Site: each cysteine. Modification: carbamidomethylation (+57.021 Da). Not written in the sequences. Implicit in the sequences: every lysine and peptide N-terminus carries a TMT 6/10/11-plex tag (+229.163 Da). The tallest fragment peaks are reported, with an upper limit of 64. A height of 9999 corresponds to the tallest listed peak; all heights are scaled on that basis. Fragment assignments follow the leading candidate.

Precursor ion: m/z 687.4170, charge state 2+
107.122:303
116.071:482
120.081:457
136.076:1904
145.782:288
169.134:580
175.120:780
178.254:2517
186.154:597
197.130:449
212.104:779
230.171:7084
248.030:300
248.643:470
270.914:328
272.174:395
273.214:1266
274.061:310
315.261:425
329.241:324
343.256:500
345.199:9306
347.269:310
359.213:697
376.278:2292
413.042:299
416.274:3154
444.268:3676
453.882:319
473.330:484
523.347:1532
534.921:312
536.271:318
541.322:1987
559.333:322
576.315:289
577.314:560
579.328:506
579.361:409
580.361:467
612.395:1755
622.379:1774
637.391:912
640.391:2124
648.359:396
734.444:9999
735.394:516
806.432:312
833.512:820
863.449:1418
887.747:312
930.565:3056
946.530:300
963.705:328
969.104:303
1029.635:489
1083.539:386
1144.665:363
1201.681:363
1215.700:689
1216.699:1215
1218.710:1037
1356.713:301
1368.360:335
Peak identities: 120.081 F immonium | 169.134 internal-VP-CO | 197.130 internal-VP | 212.104 internal-PN | 230.171 intact tag | 345.199 b1 | 359.213 y4-NH3++ | 376.278 y1 | 416.274 a2 | 444.268 b2 | 523.347 y2 | 541.322 b3 | 612.395 a4 | 622.379 b4-H2O | 637.391 y3 | 640.391 b4 | 734.444 y4 | 833.512 y5 | 930.565 y6 | 1029.635 y7
Sequence: DVPVPNFK
Estimated probability: 99%
Mods: only the fixed ones
Theoretical neutral mass: 1372.8120 Da
Error: +5.4 ppm
Intensity explained: 68%
Bonds covered: 7 of 7
Protein match: DUF3800 domain-containing protein (Dhaf_2004, B8FRC6)

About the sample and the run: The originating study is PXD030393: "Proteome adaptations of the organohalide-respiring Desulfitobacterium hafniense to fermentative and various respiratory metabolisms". Species sampled: Desulfitobacterium hafniense DCB-2. Conditions of this sample: strain: DCB-2; material: cells; extract: OFF-Gel peptide fraction; fraction: 06. Protein digestion was performed with trypsin. The measurements used Orbitrap Fusion Lumos as the mass spectrometer and HCD for fragmentation.